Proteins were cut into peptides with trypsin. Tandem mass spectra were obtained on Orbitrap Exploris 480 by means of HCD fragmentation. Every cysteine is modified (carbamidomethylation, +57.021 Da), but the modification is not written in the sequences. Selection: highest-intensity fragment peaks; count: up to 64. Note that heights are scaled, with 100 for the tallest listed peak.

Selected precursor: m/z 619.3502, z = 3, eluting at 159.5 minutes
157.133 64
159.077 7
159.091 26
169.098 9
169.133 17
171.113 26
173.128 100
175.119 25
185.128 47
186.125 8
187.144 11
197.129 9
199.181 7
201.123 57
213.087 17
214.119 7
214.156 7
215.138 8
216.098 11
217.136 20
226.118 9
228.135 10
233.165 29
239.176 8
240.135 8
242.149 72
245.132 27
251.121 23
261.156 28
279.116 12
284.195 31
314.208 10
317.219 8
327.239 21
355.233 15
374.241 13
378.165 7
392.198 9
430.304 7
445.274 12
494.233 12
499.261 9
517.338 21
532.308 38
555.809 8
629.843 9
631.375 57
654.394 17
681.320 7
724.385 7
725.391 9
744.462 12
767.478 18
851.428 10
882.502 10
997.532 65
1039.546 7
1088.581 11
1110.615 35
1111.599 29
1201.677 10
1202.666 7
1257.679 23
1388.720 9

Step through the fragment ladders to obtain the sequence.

Precursor m/z 619.3502, charge 3+, neutral mass 1855.029 Da.

For the y series, read from the C-terminus and start from water plus a proton (19.018):
y? 317.219: +298.201 = a gap (residues unknown)
y? 430.304: +113.085 = L/I
y? 517.338: +87.034 = S
y? 654.394: +137.056 = H
y? 767.478: +113.084 = L/I
y? 882.502: +115.024 = D
y? 997.532: +115.030 = a mass that would fit D
y? 1110.615: +113.083 = L/I
y? 1257.679: +147.064 = F
y? 1388.720: +131.041 = M
Difference between MH+ and the last y ion: 467.32 = a gap (residues unknown)

b series, N-terminal end first, starting from the mass of a proton (1.007):
b2 185.128: +184.121 = a gap consistent with A + L/I
b3 242.149: +57.021 = G
b4 355.233: +113.084 = L/I
b? 1202.666: +847.433 = a gap (residues unknown)

Between the cleavages of b 355.233 and y 1388.720, by the precursor mass: 113.09 = L/I

Together the steps give (184.121 Da)GLLMFL(115.030 Da)DLHSL(298.201 Da), with each open stretch written as its mass. Any L could be I.

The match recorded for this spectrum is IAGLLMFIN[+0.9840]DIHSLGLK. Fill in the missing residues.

IA accounts for the 184.121 gap (calc. 184.121).
N[+0.9840] accounts for the 115.030 gap (calc. 115.027).
GLK accounts for the 298.201 gap (calc. 298.200).
Calculated mass 1855.028 Da; observed 1855.029 Da.

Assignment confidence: firm, 99%
Annotation:
b3 242.149
y9 997.532
a2 157.133
b2 185.128
y10 1110.615
internal GLL 284.195
y11 1257.679
a4 327.239
y5 517.338
y7 767.478
y6 654.394
b4 355.233
y8 882.502
y9++ 499.261
y12 1388.720
internal LMF 392.198
y10++ 555.809
y3 317.219
y4 430.304
a3 214.156
b11 1202.666